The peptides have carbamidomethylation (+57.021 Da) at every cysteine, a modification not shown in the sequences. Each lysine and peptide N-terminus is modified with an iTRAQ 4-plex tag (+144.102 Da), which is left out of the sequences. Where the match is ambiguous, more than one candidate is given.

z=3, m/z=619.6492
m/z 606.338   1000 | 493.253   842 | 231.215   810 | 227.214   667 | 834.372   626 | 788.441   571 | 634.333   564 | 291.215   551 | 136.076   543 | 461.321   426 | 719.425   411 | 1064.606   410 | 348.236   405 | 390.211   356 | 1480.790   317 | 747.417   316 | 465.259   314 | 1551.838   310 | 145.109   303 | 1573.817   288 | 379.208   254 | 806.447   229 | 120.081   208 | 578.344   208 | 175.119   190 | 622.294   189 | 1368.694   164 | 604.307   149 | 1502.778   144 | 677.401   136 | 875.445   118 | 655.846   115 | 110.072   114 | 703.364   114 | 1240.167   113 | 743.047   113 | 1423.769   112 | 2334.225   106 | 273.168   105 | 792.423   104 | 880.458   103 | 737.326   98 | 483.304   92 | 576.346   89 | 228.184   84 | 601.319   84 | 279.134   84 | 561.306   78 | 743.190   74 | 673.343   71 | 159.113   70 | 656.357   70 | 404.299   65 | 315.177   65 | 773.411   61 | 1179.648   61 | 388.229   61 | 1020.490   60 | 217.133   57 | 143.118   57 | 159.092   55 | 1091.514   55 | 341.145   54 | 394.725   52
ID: SSAPFLYLPDQDFGR
Conf.: 99%
Modified residues: only the fixed ones
Calculated monoisotopic mass: 1855.9226 Da
Cleavages seen: 8 of 14
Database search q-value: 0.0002
Assignments: 606.338 a5, 834.372 y7, 634.333 b5, 136.076 immonium Y, 719.425 a6, 390.211 b3, 747.417 b6, 145.109 intact tag, 379.208 y3, 120.081 immonium F, 175.119 y1, 622.294 y5, 737.326 y6, 341.145 internal-PDQ

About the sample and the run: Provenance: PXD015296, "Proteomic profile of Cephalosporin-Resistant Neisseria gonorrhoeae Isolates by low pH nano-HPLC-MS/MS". The sample originates from Neisseria gonorrhoeae. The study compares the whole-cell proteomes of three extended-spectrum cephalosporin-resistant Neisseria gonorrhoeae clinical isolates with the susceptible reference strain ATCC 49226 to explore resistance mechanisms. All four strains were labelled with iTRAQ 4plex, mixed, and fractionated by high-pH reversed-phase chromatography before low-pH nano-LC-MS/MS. Experimental condition: material: cells; medium: GC agar; time: 20 h growth; extract: whole-cell lysate, tryptic peptides; itraq channels: reference strain ATCC 49226 (114) and three cephalosporin-resistant clinical isolates (115, 116, 117). For digestion, trypsin was used. Recorded on Q Exactive.